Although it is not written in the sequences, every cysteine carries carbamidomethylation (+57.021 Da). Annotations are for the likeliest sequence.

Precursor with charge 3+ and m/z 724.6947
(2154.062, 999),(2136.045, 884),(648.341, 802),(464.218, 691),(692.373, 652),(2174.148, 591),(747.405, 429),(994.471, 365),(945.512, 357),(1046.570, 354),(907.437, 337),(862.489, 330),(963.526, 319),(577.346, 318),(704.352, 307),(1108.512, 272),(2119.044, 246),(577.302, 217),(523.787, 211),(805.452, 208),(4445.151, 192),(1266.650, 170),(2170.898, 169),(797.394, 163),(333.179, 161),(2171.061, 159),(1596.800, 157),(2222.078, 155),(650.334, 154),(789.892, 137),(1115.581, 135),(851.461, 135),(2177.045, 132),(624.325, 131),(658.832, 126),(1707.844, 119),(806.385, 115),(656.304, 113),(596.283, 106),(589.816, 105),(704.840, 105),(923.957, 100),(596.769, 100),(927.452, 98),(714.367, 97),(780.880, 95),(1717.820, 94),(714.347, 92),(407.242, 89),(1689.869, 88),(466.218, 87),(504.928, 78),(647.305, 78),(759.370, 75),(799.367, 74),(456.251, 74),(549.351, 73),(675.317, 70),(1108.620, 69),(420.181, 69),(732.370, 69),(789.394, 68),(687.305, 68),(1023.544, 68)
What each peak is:
mz,ion
333.18,y3 +EGK
464.22,y4 +M
577.30,y5 +I
648.34,y6 +A
747.41,y7 +V
907.44,y8 +C
994.47,y9 +S
1108.51,y10 +N
407.24,b4
577.35,b6 +GI
692.37,b7 +D
805.45,b8 +L
963.53,b10 +GT
589.82,b12(2+) +TN
596.28,y11-18(2+)
596.77,y11-17(2+)
675.32,y13-18(2+)
923.96,y18-18(2+)
945.51,b10-18
1046.57,b11-18
523.79,b11-18(2+)
624.33,b13-18(2+)
789.39,b16-18(2+)
549.35,a6
Assignment: GHIVGIDLGTTNSCVAIMEGK - almost certain
Chemical formula: C91H154N26O31S2
Mass error: -4.2 ppm
Bonds covered: 13 of 20
Observed mass: 2171.062 Da
Residues the ladder does not order: G1-V4, G5-I6, G9-T10, E19-K21

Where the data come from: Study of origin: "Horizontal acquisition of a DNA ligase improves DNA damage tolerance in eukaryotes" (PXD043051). The sample was prepared from Adineta vaga. Sample conditions: material: whole animal soluble protein extract. Digest: trypsin. The experiment used timsTOF Pro as its mass spectrometer.